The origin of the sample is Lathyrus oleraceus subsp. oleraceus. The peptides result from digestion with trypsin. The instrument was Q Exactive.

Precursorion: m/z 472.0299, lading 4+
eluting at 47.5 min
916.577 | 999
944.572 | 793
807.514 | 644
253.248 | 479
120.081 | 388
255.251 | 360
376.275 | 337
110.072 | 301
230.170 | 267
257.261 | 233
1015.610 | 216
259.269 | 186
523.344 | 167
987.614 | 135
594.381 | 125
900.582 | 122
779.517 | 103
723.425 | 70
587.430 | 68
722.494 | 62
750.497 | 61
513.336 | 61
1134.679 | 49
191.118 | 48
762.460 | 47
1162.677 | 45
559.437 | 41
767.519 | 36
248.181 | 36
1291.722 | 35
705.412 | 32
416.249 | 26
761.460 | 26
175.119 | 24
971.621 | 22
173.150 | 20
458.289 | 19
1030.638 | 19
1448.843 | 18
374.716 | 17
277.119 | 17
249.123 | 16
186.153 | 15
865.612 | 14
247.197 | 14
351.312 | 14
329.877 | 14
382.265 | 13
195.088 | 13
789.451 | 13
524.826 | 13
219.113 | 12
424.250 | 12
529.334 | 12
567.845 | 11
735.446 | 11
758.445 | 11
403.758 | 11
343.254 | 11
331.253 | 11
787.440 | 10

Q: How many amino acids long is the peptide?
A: 10 residues long.

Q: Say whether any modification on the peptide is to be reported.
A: Affirmative: a TMT 6/10/11-plex tag on the N-terminus, a TMT 6/10/11-plex tag on K1 and a TMT 6/10/11-plex tag on K10.

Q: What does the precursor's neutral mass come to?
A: It comes to 1884.090 Da, via (m/z − 1.00728) × 4.

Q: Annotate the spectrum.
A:
110.072: immonium H
120.081: immonium F
191.118: int(AF-CO)
195.088: int(GH)
219.113: int(AF)
230.170: intact tag
249.123: int(FE-CO)
277.119: int(FE)
376.275: y1
523.344: y2
559.437: a1
587.430: b1
594.381: y3
705.412: y4-H2O
722.494: a2
723.425: y4
750.497: b2
779.517: a3
807.514: b3
916.577: a4
944.572: b4
987.614: a5
1015.610: b5
1134.679: a6
1162.677: b6
1291.722: b7

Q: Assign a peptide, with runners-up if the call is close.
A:
  (+229.16)-K(+229.16)YGHAFEAFK(+229.16) | high

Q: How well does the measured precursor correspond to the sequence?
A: Error +2.0 ppm vs. calculated m/z 472.0289.

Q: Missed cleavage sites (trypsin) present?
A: Yes; the enzyme missed 1, after K1.